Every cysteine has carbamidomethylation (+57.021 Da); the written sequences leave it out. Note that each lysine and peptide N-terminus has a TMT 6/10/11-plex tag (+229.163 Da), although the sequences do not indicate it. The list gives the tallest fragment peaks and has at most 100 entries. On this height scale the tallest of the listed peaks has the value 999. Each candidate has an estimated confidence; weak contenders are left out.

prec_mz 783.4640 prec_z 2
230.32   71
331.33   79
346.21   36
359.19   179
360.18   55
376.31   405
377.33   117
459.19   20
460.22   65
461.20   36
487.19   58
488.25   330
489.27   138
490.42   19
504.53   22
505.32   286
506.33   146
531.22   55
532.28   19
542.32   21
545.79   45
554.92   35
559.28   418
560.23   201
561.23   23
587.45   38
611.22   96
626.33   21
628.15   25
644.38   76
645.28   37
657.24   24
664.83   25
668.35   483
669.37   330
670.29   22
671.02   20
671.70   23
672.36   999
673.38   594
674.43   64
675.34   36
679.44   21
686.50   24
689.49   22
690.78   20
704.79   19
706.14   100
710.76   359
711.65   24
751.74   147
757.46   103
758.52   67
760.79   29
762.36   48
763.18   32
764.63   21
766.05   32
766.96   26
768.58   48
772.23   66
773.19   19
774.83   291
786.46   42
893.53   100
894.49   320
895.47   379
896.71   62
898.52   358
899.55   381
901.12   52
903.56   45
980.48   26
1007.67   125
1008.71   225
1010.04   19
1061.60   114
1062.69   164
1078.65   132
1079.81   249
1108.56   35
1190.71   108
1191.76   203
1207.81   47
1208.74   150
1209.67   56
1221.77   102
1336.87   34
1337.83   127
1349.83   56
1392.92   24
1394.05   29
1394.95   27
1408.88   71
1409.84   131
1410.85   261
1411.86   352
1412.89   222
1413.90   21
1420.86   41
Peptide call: EEALILYEK
Confidence: 0.99
Chemical formula: C67[13C]8H122N12[15N]2O21
Calculated monoisotopic mass: 1564.9118 Da
Share of listed intensity explained: 42%
Cleavages seen: 7 of 8
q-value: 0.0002
Protein match: non-specific serine/threonine protein kinase (PAPYR_1119, A0ABQ8UTM3)
Species: Paratrimastix pyriformis
Matched peaks:
672.36: b4
668.35: y3
559.28: b3
376.31: y1
898.52: b6
488.25: b2
894.49: y5
505.32: y2
560.23: b3 M+1
359.19: b1
489.27: b2 M+1
1078.65: y7
1007.67: y6
377.33: y1 M+1
1061.60: b7
1190.71: b8 or y8-17
757.46: a5
331.33: a1
644.38: a4
460.22: a2
360.18: b1 M+1
1207.81: y8

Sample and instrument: Species: Paratrimastix pyriformis. The digest was prepared with trypsin. MS instrument: Orbitrap Fusion | fragmentation: CID. Fragment masses are of low resolution, good to about 0.5 m/z.